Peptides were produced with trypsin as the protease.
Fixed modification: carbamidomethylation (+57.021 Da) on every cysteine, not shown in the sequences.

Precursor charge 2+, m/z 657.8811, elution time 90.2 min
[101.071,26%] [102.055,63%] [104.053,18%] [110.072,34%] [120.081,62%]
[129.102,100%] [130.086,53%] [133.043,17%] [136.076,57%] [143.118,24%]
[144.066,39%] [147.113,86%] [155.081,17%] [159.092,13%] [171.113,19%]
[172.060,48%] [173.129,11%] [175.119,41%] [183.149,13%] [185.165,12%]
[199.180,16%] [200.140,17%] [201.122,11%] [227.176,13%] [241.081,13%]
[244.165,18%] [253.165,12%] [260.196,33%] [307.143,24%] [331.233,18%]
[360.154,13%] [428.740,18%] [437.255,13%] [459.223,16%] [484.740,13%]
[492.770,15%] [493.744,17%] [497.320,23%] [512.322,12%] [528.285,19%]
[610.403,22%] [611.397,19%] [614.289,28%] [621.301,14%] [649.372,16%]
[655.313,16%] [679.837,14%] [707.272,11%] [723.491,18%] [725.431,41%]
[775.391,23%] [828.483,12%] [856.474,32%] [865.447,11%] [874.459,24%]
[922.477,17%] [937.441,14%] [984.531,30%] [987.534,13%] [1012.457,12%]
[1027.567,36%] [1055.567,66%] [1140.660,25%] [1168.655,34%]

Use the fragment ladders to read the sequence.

The neutral mass calculated from the precursor m/z 657.8811 and charge 2+ is 1313.748 Da.

The y series is read from the C-terminus and starts from water plus a proton (19.018):
y1 147.113: +128.095 = K
y2 260.196: +113.083 = L/I
y3 331.233: +71.037 = A
End of the y ladder to MH+: 983.52 = a gap of unknown composition

Beginning at a proton (1.007), read the b ions from the N-terminus:
b ion 512.322: +511.315 = a gap of unknown composition
b ion 611.397: +99.075 = V
b ion 725.431: +114.034 = N
b ion 856.474: +131.043 = M
b ion 984.531: +128.057 = Q
b ion 1055.567: +71.036 = A
b ion 1168.655: +113.088 = L/I
From the end of the b ladder to the whole peptide (MH+, less water): 128.09 = K

These singly charged ions give only part of the sequence: (511.315 Da)VNMQALK. L stands for leucine or isoleucine, which have the same mass.

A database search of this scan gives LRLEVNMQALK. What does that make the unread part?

- LRLE: calculated 511.312, observed 511.315
Total: 1313.749 Da calculated, 1313.748 Da from the precursor.

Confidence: 99%
Peak assignments:
mz,ion
101.071,imm Q
102.055,imm E
104.053,imm M
129.102,y1-H2O
130.086,y1-NH3
147.113,y1
253.165,b2-NH3
260.196,y2
331.233,y3
428.740,b7++
492.770,b8++
512.322,b4
528.285,b9++
611.397,b5
649.372,prec-NH3++
725.431,b6
828.483,a7
856.474,b7
984.531,b8
1027.567,y9-H2O
1055.567,b9
1140.660,a10
1168.655,b10